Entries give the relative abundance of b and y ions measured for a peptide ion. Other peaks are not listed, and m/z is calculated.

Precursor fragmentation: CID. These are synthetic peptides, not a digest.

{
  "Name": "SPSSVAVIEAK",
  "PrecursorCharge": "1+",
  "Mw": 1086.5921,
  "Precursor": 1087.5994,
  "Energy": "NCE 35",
  "mz": [1000.567,941.494,903.515,870.457,816.483,741.414,729.451,630.382,628.330,559.345,529.262,460.277,458.225,359.156,347.193],
  "rel_int": [11,78,53,100,46,62,16,43,83,43,41,41,8,5,4],
  "ion": ["y10","b10","y9","b9","y8","b8","y7","y6","b7","y5","b6","y4","b5","b4","y3"]
}

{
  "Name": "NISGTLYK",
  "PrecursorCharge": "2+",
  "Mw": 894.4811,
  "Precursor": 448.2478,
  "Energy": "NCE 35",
  "mz": [668.361,581.329,391.226,315.166,228.134],
  "rel_int": [100,6,2,2,26],
  "ion": ["y6","y5","y7 2+","b3","b2"]
}

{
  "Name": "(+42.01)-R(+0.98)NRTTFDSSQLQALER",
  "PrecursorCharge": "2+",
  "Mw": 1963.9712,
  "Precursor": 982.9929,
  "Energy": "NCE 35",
  "mz": [1790.867,1765.883,1661.824,1548.740,1495.739,1477.703,1394.691,1293.643,1146.575,1108.502,1031.548,1021.470,944.516,934.438,895.937,883.445,857.484,831.416,826.424,819.411,774.874,739.355,729.425,616.341,488.283,417.246],
  "rel_int": [6,2,2,2,5,3,2,5,2,2,100,3,12,75,5,20,4,2,9,2,3,1,3,3,2,2],
  "ion": ["b15","y15","b14","b13","y13","b12","y12","y11","y10","b9","y9","b8","y8","b7","b15 2+","y15 2+","y7","b14 2+","y14 2+","b6","b13 2+","b12 2+","y6","y5","y4","y3"]
}

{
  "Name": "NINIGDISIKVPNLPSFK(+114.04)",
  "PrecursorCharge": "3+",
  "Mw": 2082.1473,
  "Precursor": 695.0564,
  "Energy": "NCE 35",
  "mz": [1264.726,1167.673,1068.605,1015.557,940.510,928.517,916.489,912.007,871.496,838.473,827.426,819.436,814.954,794.956,786.443,746.430,705.393,672.388,632.867,627.310,592.309,584.340,572.330,534.806,512.283,508.282,495.256,458.748,455.261,410.222,408.224,353.200,342.177,296.658,261.156,228.134],
  "rel_int": [2,12,6,12,10,63,100,7,62,2,13,4,4,1,21,8,5,3,3,6,42,10,2,4,3,13,5,24,5,2,6,1,17,2,11,20],
  "ion": ["b12","b11","b10","y8","b9","y16 2+","y7","b17 2+","y15 2+","b16 2+","b8","y6","y14 2+","b15 2+","y13 2+","b14 2+","y5","y11 2+","b12 2+","b6","y4","b11 2+","y9 2+","b10 2+","b5","y8 2+","y3","y7 2+","b4","y6 2+","y2","y5 2+","b3","y4 2+","y1","b2"]
}

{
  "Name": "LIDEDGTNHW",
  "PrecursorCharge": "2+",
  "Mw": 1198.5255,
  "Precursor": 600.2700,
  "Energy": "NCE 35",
  "mz": [1086.449,995.443,973.365,858.384,744.341,729.295,643.293,614.268,586.272,557.247,543.728,498.225,487.186,471.245,456.199,342.202,227.175,205.097],
  "rel_int": [2,5,100,11,2,17,1,16,11,4,6,5,4,7,5,11,21,1],
  "ion": ["y9","b9","y8","b8","b7","y6","b6","y5","b5","y4","y9 2+","b9 2+","y8 2+","b4","y3","b3","b2","y1"]
}

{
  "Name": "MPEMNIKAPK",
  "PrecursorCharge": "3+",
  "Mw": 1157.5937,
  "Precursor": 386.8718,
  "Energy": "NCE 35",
  "mz": [514.284,506.751,465.758,443.298,358.143,315.203],
  "rel_int": [100,1,10,1,3,3],
  "ion": ["y9 2+","b9 2+","y8 2+","y4","b3","y3"]
}

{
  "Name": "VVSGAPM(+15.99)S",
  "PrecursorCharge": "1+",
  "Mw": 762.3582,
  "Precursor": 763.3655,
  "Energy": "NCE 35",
  "mz": [658.323,565.229,511.287,478.197,421.175,414.235,350.138,286.176,253.085],
  "rel_int": [7,23,1,4,1,3,100,4,3],
  "ion": ["b7","y6","b6","y5","y4","b5","y3","b3","y2"]
}

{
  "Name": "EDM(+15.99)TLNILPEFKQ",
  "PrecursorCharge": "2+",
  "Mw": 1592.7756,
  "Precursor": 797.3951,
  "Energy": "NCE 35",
  "mz": [1447.714,1319.619,1202.678,1172.550,1101.630,988.546,946.455,874.503,833.371,761.419,732.874,720.287,675.360,648.335,606.244,422.240,275.171,245.077],
  "rel_int": [3,3,4,3,3,5,19,6,12,19,4,5,22,100,2,9,6,6],
  "ion": ["b12","b11","y10","b10","y9","y8","b8","y7","b7","y6","y12 2+","b6","y11 2+","y5","b5","y3","y2","b2"]
}

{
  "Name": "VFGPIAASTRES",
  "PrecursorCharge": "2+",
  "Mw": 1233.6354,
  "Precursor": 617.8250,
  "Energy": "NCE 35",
  "mz": [1135.574,1000.557,988.506,931.484,844.456,834.432,743.409,721.348,656.377,650.310,585.340,579.273,568.291,565.304,514.302,500.782,494.757,492.241,466.246,417.719,391.194,304.166,247.144,235.092],
  "rel_int": [3,16,79,27,2,8,2,75,19,100,40,59,25,80,19,8,65,18,36,2,9,9,13,3],
  "ion": ["y11","b10","y10","y9","b9","y8","b8","y7","b7","y6","b6","y5","y11 2+","b11 2+","b5","b10 2+","y10 2+","y4","y9 2+","y8 2+","y3","b3","b2","y2"]
}

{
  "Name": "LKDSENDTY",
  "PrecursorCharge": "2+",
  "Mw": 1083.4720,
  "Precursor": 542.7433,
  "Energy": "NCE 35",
  "mz": [971.395,903.405,843.300,802.358,728.273,687.331,641.241,573.288,512.199,486.201,452.206,444.245,401.682,398.156,357.213,283.129,242.186,182.081],
  "rel_int": [5,100,19,34,3,18,4,24,16,6,44,14,2,5,4,23,14,42],
  "ion": ["y8","b8","y7","b7","y6","b6","y5","b5","y4","y8 2+","b8 2+","b4","b7 2+","y3","b3","y2","b2","y1"]
}

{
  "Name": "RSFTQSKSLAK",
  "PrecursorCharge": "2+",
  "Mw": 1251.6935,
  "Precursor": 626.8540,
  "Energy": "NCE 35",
  "mz": [1106.595,1096.600,1035.558,922.474,835.442,707.347,620.315,553.801,548.803,546.361,518.283,492.257,461.741,418.266,391.209,381.229,331.234,218.150],
  "rel_int": [89,11,72,33,100,89,83,39,22,22,22,28,6,72,17,11,28,22],
  "ion": ["b10","y10","b9","b8","b7","b6","b5","b10 2+","y10 2+","y5","b9 2+","b4","b8 2+","y4","b3","y7 2+","y3","y2"]
}